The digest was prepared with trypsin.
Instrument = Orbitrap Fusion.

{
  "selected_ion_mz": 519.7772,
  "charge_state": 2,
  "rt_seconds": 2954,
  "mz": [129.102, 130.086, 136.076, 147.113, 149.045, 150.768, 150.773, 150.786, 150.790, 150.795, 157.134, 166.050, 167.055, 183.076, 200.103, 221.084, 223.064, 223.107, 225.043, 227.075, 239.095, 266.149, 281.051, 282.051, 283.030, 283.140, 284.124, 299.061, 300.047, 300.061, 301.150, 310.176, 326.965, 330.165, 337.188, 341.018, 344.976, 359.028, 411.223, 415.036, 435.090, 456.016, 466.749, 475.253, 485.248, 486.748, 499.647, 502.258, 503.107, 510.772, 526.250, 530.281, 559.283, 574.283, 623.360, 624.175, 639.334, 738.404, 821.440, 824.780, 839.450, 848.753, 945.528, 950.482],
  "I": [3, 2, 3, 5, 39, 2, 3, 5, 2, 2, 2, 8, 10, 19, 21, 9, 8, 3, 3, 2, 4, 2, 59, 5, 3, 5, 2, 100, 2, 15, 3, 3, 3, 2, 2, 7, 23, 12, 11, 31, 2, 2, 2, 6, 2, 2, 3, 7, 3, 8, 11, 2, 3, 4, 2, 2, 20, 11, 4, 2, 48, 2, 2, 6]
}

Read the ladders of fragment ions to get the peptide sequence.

The precursor sits at m/z 519.7772 with charge 2+, so the neutral mass is 1037.540 Da.

Stepping through the y ions from the C-terminus, beginning from water plus a proton (19.018):
y1 147.113: +128.095 = K
y2 310.176: +163.063 = Y
y3 411.223: +101.047 = T
y4 526.250: +115.027 = D
y5 639.334: +113.084 = L/I
y6 738.404: +99.070 = V
y7 839.450: +101.046 = T
What is left from the last y ion to MH+: 199.10 = a gap consistent with A + Q

For the b series, read from the N-terminus and start from a proton (1.007):
b2 200.103: +199.096 = a gap consistent with A + Q
b3 301.150: +101.047 = T

Combined: [199.096 Da]TVLDTYK. These steps give only the mass of each gap. L = Leu or Ile.

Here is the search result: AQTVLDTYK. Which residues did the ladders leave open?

Gap 199.096 -> AQ (199.096)
The whole peptide comes to 1037.539 Da, against 1037.540 measured.

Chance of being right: 0.99
Assignments: 839.45 y7, 200.10 b2, 639.33 y5, 183.08 b2-NH3, 738.40 y6, 411.22 y3, 526.25 y4, 510.77 parent-H2O²⁺, 475.25 y8-H2O²⁺, 950.48 y8-NH3, 147.11 y1, 283.14 b3-H2O, 821.44 y7-H2O, 301.15 b3, 129.10 y1-H2O, 136.08 imm Y, 310.18 y2, 130.09 y1-NH3, 284.12 b3-NH3, 330.17 internal LDT